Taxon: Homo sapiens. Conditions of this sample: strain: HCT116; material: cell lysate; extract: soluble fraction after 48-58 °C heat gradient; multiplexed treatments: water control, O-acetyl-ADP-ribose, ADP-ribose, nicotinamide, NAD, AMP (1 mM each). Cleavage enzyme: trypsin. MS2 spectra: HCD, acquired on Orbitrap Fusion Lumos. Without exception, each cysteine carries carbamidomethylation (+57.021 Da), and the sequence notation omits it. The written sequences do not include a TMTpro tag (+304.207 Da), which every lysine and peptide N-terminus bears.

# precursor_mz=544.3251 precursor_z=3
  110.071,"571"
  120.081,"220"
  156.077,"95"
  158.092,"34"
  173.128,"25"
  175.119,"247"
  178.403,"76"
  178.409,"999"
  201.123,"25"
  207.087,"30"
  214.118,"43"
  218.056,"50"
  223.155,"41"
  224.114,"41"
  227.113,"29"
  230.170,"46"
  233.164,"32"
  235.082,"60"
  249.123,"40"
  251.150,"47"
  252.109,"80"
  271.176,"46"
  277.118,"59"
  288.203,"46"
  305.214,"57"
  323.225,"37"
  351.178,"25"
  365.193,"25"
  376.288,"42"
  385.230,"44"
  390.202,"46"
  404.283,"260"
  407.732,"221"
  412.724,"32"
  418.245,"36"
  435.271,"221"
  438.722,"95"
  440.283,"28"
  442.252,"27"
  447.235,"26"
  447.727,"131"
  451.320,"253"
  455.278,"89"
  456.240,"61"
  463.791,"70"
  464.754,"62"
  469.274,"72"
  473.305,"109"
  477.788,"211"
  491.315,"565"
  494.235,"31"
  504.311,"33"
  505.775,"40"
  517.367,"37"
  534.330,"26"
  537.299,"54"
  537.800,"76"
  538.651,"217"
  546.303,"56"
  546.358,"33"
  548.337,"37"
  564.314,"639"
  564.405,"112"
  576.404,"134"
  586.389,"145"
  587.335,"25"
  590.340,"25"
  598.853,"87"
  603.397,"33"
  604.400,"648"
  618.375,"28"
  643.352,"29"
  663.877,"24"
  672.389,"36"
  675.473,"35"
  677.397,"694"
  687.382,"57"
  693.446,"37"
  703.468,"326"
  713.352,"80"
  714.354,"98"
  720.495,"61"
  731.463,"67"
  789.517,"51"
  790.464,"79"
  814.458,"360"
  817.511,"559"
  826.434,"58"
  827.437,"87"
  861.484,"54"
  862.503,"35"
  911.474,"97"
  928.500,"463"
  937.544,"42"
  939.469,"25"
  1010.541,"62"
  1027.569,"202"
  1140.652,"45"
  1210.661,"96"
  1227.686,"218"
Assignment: VSIVNHLEFLR
Posterior probability: 99%
Modifications: only the fixed ones | Calculated monoisotopic mass: 1629.9527 Da | Precursor mass error: +0.5 ppm | Matched intensity: 72% | Backbone bonds with an ion: 10 of 10 | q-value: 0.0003 | Protein: E3 ubiquitin-protein ligase HUWE1 (HUWE1, Q7Z6Z7) | Location: 2672-2682 | Measured neutral mass: 1629.953 Da | Stretches of unproven order: none
Assignments:
175.119  y1+
288.203  y2+
435.271  y3+
564.314  y4+
677.397  y5+
814.458  y6+
407.732  y6++
928.500  y7+
464.754  y7++
1027.569  y8+
1140.652  y9+
1227.686  y10+
404.283  b1+
491.315  b2+
604.400  b3+
703.468  b4+
817.511  b5+
477.788  b6++
534.330  b7++
598.853  b8++
672.389  b9++
158.092  y1-NH3+
271.176  y2-NH3+
418.245  y3-NH3+
546.303  y4-H2O+
911.474  y7-NH3+
456.240  y7-NH3++
1010.541  y8-NH3+
505.775  y8-NH3++
1210.661  y10-NH3+
473.305  b2-H2O+
586.389  b3-H2O+
937.544  b6-NH3+
469.274  b6-NH3++
590.340  b8-NH3++
663.877  b9-NH3++
376.288  a1+
576.404  a3+
675.473  a4+
789.517  a5+
538.651  p-NH3+++
173.128  internal-SI-CO
201.123  internal-SI
214.118  internal-VN
223.155  internal-HL-CO
224.114  internal-NH-CO
249.123  internal-EF-CO
251.150  internal-HL
252.109  internal-NH
277.118  internal-EF
351.178  internal-VNH
365.193  internal-NHL
390.202  internal-LEF
494.235  internal-NHLE
110.071  immonium H
120.081  immonium F
305.214  intact tag